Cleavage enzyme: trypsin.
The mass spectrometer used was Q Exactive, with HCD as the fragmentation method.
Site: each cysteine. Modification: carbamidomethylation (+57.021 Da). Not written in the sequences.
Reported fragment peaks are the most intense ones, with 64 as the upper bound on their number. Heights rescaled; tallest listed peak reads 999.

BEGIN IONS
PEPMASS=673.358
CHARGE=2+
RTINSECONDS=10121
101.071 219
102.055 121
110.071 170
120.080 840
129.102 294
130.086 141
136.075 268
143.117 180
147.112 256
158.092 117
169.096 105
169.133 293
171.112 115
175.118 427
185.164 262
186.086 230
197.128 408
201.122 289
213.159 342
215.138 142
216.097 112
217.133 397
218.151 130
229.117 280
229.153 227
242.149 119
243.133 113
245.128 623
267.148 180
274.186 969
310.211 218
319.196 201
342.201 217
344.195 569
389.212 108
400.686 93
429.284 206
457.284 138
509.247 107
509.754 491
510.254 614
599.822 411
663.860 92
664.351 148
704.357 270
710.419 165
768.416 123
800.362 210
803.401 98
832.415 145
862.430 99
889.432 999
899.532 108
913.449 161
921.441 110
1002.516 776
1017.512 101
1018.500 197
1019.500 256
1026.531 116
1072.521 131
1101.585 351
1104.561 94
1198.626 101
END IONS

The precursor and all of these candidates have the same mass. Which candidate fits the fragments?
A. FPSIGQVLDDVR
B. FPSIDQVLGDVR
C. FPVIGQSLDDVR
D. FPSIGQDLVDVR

Option C, FPVIGQSLDDVR. b and y ions with a match: 8 for A, 8 for B, 14 for C and 8 for D.

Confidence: 99%
Peak labels: 175.118: y1, 274.186: y2, 389.212: y3, 704.357: y6, 832.415: y7, 889.432: y8, 1002.516: y9, 1101.585: y10, 1198.626: y11, 599.822: y11(2+), 245.128: b2, 344.195: b3, 457.284: b4, 1072.521: b10, 158.092: y1-17, 217.133: a2, 429.284: a4, 664.351: precursor-18(2+), 143.117: int IG-28, 169.133: int PV-28, 171.112: int IG, 185.164: int VI-28, 186.086: int GQ, 197.128: int PV, 201.122: int SL, 213.159: int VI, 216.097: int QS, 229.117: int LD, 310.211: int PVI, 101.071: immonium Q, 120.080: immonium F